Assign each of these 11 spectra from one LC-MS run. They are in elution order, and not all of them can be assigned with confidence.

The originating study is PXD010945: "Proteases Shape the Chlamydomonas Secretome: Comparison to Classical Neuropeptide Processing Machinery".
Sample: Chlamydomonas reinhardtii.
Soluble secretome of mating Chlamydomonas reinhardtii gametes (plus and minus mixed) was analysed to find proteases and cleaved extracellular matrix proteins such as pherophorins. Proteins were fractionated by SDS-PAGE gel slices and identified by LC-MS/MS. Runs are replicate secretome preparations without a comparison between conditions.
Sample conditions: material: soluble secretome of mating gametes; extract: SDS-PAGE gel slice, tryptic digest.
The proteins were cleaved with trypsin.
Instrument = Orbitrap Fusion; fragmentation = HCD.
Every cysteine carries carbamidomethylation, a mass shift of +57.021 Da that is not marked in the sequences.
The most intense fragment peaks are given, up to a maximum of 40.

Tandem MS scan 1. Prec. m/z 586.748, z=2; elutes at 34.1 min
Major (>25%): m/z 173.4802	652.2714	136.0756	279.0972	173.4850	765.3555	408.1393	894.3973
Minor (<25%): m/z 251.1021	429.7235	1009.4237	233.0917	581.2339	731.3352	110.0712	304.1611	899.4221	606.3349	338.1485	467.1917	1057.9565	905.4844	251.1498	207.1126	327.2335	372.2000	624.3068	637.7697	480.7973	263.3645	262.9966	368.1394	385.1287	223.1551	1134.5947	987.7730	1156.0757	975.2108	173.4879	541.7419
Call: YDEIANEM(+31.99)R
Conf.: 0.80
Alternatives: nothing close
Peak assignments: 652.27 y5, 136.08 imm(Y), 279.10 b2, 765.36 y6, 408.14 b3, 894.40 y7, 251.10 a2, 1009.42 y8, 581.23 y4, 338.15 y2, 467.19 y3

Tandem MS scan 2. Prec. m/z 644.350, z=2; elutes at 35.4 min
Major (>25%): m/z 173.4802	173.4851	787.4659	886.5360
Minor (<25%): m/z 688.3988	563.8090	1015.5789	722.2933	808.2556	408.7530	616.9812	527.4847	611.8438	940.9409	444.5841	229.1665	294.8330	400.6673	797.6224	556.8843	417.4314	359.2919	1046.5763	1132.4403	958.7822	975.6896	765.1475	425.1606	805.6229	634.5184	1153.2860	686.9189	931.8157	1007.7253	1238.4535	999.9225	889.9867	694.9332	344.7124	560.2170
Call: SGQEVVNLKGEK
Conf.: 0.80
Alternatives: nothing close
Peak assignments: 787.47 y7, 886.54 y8, 688.40 y6, 563.81 y10-NH3^2, 1015.58 y9

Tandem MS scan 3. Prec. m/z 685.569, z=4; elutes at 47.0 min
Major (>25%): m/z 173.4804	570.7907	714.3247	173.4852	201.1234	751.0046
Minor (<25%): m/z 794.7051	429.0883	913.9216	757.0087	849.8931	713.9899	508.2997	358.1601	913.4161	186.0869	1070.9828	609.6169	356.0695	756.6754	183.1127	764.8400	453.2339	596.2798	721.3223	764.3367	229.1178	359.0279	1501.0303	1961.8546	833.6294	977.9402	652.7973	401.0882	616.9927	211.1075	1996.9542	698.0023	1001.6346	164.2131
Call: EVELQGQEGAAVSHAGAHDDGGDHVPR isolated at M+1
Conf.: 0.85
Alternatives: nothing close
Formula: C112H172N38O43
Intensity explained: 30%
Bonds covered: 7 of 26
Peak assignments: 714.32 y22^3+i, 201.12 a2, 757.01 y23^3+i, 713.99 y22^3, 508.30 y4, 358.16 b3, 913.42 precursor^3, 756.68 y23^3, 764.84 y15^2+i, 453.23 b4-H2O, 764.34 y15^2, 229.12 b2, 977.94 y20^2, 211.11 b2-H2O

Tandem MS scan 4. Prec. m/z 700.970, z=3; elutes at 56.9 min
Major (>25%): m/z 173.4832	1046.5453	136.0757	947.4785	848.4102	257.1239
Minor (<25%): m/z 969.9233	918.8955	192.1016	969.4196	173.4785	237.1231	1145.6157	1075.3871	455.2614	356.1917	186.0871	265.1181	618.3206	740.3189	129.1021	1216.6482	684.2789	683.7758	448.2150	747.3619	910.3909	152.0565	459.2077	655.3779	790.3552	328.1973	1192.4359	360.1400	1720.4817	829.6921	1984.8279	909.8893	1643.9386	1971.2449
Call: YTEEVIYKEENM(+31.99)DYDK
Conf.: 0.35
Alternatives: nothing close
Peak assignments: 136.08 imm(Y), 969.92 y15^2+i, 918.90 y14^2, 969.42 y15^2, 237.12 a2, 1075.39 y8, 265.12 b2, 740.32 y11^2, 129.10 y1-H2O, 684.28 y10^2+i, 683.78 y10^2, 910.39 y14-NH3^2, 459.21 int. TEEV, 360.14 int. TEE, 909.89 y14-H2O^2

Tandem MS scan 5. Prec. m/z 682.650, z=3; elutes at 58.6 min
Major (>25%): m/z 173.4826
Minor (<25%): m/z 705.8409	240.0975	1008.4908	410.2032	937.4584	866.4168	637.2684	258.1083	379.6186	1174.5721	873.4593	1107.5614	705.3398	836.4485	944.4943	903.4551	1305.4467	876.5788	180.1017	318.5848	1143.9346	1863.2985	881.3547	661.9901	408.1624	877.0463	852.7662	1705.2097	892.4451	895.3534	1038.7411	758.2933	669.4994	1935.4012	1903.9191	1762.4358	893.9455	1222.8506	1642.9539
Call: LMM(+31.99)TQPM(+15.99)GGSQGDIYQIK
Conf.: 0.25
Alternatives: LM(+31.99)MTQPM(+15.99)GGSQGDIYQIK (0.15)
Peak assignments for the leading candidate: 637.27 b5, 705.34 y13^2, 836.45 y7, 881.35 b7, 408.16 b3

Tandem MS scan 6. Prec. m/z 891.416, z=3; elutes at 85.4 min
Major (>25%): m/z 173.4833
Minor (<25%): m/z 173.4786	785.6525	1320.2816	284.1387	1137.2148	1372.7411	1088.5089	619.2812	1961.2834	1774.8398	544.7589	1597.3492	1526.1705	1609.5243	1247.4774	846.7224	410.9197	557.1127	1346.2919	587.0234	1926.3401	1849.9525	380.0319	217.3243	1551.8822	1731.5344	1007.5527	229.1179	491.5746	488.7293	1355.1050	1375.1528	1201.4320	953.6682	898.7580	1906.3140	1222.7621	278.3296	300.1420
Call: VEAAQEGGEQEQVIDPWSVSGGADGR isolated at M+1
Conf.: 0.60
Alternatives: nothing close
Peak assignments: 1088.51 y11, 619.28 y7, 544.76 y11^2, 229.12 b2

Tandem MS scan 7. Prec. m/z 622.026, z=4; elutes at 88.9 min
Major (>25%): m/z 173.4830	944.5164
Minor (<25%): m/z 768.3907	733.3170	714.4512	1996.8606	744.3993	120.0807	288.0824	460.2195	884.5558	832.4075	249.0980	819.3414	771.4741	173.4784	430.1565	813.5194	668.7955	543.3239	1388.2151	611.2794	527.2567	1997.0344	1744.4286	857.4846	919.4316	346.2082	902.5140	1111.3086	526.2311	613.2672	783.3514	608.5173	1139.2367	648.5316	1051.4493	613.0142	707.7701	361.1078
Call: QHFSDFGTVEDAVVM(+15.99)YDHENK isolated at M+1
Conf.: 0.90
Alternatives: nothing close
Formula: C108H154N28O38S
Intensity explained: 18%
Bonds covered: 6 of 20
Peak assignments: 733.32 y12^2, 120.08 imm(F), 249.10 b2-NH3, 819.34 b7, 668.80 y11^2, 611.28 y10^2, 527.26 y4, 526.23 y8^2, 1051.45 y8

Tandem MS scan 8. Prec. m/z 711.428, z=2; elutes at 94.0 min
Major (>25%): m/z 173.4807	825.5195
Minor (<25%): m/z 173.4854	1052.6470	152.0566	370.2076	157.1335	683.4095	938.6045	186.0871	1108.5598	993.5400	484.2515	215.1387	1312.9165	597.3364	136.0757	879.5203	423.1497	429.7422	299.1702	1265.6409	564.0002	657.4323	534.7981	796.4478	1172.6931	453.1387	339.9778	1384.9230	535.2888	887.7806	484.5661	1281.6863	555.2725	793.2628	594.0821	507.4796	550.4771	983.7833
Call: IANANLPALVAAGVK
Conf.: 0.90
Alternatives: nothing close
Formula: C64H112N18O18
Intensity explained: 30%
Bonds covered: 5 of 14
Peak assignments: 825.52 y9, 1052.65 y11, 370.21 b4, 157.13 a2, 938.60 y10, 484.25 b5, 597.34 b6, 299.17 b3, 657.43 y7

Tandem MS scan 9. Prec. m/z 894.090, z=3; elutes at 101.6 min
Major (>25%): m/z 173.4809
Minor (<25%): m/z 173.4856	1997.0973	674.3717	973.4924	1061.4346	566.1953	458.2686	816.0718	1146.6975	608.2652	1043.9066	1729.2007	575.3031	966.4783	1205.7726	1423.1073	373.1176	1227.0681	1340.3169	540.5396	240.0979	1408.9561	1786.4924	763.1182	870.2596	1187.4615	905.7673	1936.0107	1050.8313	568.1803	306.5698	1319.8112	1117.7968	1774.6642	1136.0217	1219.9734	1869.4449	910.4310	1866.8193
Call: EQLGDKGGEELEGEELEYVLEEGK isolated at M+1
Conf.: 0.60
Alternatives: nothing close
Peak assignments: 674.37 y6, 575.30 y5, 966.48 y8, 240.10 b2-H2O

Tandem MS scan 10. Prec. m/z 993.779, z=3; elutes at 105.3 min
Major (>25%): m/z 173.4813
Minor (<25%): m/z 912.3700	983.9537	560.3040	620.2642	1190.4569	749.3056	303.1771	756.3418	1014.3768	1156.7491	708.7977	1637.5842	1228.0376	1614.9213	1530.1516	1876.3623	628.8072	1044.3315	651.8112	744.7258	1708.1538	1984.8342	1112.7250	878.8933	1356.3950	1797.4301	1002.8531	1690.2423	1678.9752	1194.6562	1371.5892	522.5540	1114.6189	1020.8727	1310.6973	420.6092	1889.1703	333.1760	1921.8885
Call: SIIGQNCTIQDALVM(+15.99)GADYYESDDQR isolated at M+1
Conf.: 0.60
Alternatives: nothing close
Peak assignments: 912.37 y7, 620.26 y5, 1190.46 y9, 749.31 y6, 303.18 y2

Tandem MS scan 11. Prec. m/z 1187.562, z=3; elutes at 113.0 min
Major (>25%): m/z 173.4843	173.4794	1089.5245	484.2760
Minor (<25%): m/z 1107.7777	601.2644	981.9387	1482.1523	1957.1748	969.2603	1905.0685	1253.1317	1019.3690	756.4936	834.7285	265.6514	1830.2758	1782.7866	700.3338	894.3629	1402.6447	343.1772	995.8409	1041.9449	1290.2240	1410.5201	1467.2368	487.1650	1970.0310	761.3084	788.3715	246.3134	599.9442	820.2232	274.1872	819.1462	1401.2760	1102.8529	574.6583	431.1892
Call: ALADLLPEM(+15.99)QVVANDPFNSDPTDPELMSEEVR isolated at M+2
Conf.: 0.55
Alternatives: nothing close
Peak assignments: 1089.52 y9, 484.28 b5, 981.94 y17^2, 1402.64 y12, 274.19 y2